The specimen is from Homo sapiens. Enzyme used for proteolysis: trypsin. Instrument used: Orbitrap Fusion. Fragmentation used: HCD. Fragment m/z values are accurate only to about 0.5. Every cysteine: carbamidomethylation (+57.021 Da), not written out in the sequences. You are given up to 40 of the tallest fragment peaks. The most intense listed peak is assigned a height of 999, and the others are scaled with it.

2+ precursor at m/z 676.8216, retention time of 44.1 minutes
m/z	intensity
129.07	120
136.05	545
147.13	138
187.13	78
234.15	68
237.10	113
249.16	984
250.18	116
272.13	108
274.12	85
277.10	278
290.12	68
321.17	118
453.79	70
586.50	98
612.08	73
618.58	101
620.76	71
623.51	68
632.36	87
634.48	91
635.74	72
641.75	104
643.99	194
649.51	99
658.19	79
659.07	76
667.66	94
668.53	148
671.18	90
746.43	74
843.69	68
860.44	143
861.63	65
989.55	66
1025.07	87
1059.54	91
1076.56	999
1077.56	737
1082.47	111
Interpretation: EFSSSGPVNVSDK
Estimated probability: 55%
Other candidates: something unlisted 45%
Fragment assignments: 147.13 = y1; 989.55 = y10; 1076.56 = y11; 277.10 = b2; 129.07 = y1-H2O; 1059.54 = y11-NH3; 249.16 = a2; 667.66 = prec-H2O²⁺; 1077.56 = y11 iso1